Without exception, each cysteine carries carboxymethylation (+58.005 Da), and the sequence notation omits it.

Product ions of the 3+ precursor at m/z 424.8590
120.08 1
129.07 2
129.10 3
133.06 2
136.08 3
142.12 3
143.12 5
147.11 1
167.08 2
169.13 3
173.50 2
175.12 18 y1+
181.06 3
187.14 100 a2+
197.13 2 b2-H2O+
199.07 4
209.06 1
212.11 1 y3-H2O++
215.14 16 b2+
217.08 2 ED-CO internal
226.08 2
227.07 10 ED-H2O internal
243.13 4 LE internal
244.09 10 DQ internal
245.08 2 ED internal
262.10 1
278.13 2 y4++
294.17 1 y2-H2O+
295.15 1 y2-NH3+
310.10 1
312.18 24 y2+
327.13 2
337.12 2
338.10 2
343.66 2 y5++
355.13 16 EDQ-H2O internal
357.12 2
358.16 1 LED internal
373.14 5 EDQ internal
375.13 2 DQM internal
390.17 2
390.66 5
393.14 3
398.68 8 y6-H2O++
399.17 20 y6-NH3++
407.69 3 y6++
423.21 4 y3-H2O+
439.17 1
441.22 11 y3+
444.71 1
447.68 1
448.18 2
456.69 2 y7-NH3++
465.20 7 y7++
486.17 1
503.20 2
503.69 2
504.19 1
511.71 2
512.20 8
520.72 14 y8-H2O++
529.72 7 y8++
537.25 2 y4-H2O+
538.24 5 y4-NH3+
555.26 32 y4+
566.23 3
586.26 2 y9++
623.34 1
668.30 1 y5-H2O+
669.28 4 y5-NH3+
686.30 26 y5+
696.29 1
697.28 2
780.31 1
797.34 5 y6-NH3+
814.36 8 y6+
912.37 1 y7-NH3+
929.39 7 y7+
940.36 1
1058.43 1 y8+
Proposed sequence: TLEDQMNEHR
Confidence: 99%
Elemental formula: C50H81N17O20S; Monoisotopic mass: 1271.5564 Da; Intensity explained: 82%; Backbone bonds with an ion: 9 of 9; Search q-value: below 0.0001; Neutral mass: 1271.555 Da

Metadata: The biological source of the sample is Sus scrofa. Experimental condition: material: vocal fold; treatment: native (not decellularized). The digestion used trypsin. Data were collected on Orbitrap Fusion.